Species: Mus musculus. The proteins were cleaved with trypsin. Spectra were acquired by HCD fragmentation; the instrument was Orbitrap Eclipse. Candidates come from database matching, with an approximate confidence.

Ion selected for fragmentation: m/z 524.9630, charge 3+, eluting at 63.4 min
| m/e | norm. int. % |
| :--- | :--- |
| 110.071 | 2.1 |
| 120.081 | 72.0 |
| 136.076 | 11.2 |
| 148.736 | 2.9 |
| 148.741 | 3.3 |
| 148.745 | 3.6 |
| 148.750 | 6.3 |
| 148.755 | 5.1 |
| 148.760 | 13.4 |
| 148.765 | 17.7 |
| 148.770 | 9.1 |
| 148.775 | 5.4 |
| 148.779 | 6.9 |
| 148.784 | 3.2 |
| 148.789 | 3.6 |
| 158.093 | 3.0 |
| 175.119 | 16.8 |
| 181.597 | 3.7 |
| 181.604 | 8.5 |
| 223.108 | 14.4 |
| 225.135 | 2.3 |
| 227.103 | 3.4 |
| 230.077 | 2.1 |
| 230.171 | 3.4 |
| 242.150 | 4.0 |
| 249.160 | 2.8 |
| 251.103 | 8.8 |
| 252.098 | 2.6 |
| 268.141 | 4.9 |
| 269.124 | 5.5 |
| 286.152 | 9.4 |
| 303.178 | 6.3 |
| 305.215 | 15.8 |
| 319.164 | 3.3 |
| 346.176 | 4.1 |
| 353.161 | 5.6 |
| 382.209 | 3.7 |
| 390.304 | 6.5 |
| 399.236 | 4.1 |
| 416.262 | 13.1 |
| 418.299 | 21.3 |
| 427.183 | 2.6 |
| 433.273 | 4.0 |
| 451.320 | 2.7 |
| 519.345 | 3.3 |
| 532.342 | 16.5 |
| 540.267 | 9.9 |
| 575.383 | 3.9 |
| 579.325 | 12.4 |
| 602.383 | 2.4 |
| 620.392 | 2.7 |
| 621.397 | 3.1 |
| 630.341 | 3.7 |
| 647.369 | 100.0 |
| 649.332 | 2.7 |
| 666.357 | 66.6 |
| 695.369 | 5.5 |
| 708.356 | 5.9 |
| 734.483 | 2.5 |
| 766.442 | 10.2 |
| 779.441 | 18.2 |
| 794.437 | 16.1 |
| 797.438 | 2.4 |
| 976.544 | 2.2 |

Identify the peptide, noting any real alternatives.
(tmtpro)-LNDFISYLQR
Confidence: 99%

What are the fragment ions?
- y1, 175.119
- y2, 303.178
- y3, 416.262
- y4, 579.325
- y5, 666.357
- y6, 779.441
- b1, 418.299
- b2, 532.342
- b3, 647.369
- b4, 794.437
- y1-NH3, 158.093
- y2-NH3, 286.152
- y3-NH3, 399.236
- y5-NH3, 649.332
- b3-NH3, 630.341
- b6-H2O, 976.544
- a1, 390.304
- a4, 766.442
- int(SY-CO), 223.108
- int(ND), 230.077
- int(LQ), 242.150
- int(SY), 251.103
- imm(F), 120.081
- imm(Y), 136.076
- tag ion, 305.215